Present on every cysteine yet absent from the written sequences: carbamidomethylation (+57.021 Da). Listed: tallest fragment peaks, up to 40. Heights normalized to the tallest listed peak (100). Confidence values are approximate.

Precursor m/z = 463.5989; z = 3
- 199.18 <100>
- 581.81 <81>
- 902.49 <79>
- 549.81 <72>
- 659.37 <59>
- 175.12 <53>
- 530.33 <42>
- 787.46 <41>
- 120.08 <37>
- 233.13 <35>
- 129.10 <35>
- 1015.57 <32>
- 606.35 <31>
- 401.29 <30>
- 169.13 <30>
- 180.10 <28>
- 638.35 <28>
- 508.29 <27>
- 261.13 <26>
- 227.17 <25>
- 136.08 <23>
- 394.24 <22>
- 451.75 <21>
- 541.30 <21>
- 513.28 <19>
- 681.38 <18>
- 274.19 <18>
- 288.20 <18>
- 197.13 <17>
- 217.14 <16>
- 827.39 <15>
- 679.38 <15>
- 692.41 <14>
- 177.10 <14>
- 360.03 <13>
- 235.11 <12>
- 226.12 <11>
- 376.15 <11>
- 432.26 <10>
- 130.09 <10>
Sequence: LLM[+15.9949]IDKEELLR (confident)
Calculated mass: 1387.7745 Da
Bonds covered: 10 of 10
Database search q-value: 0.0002
Precursor neutral mass: 1387.775 Da
Order not fixed by the main ion series: none
Annotation: 175.12 -> y1, 199.18 -> a2, 227.17 -> b2, 233.13 -> LM[+15.9949]-CO internal, 261.13 -> LM[+15.9949] internal, 288.20 -> y2, 376.15 -> M[+15.9949]ID internal, 394.24 -> y6²⁺, 401.29 -> y3, 451.75 -> y7²⁺, 508.29 -> y8²⁺, 530.33 -> y4, 549.81 -> y9-CH4SO²⁺, 581.81 -> y9²⁺, 606.35 -> y10-CH4SO²⁺, 638.35 -> y10²⁺, 659.37 -> y5, 787.46 -> y6, 902.49 -> y7, 1015.57 -> y8

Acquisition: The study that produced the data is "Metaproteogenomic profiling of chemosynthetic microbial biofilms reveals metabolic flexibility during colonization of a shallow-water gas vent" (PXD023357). The sample: organism: microbial mat metagenome (Epsilon- and Gammaproteobacteria); material: filamentous microbial biofilm; setting: shallow-water marine gas vent, about 3 m depth; extract: total protein, Laemmli buffer and urea, in-gel trypsin digest; method: label-free nanoLC-MS/MS, C18, Q Exactive HF, data-dependent acquisition. Proteolytic enzyme: trypsin.